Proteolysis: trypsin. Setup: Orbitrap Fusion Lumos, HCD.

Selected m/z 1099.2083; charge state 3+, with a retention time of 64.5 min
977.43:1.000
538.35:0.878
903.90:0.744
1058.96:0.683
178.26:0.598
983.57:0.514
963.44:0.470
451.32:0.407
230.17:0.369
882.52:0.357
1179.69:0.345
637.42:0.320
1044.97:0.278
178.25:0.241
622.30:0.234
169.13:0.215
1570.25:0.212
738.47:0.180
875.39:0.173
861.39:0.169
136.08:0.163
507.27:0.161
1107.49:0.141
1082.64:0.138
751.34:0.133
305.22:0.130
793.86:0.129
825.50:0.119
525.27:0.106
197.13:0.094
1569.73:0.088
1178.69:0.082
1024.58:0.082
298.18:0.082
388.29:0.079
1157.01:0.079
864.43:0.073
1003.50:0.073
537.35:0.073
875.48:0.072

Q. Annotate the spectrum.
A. immonium Y (136.08); PV-CO internal (169.13); PV internal (197.13); PVT internal (298.18); tag ion (305.22); y1 (451.32); b2 (507.27); y2 (538.35); b3 (622.30); y3 (637.42); y4 (738.47); b4 (751.34); b10++ (793.86); y5 (825.50); b5 (864.43); b11++ (875.39); y6 (882.52); b12++ (903.90); b13++ (977.43); y7 (983.57); b6-NH3 (1003.50); b14++ (1058.96); y8 (1082.64); b15++ (1107.49); y9 (1179.69)

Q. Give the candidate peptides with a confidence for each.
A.
* [+304.2071]-SDDEIRYEC[+57.0215]NYGFYPVTGSTVSK[+304.2071], 99%

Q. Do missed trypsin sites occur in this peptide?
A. 1, after R6.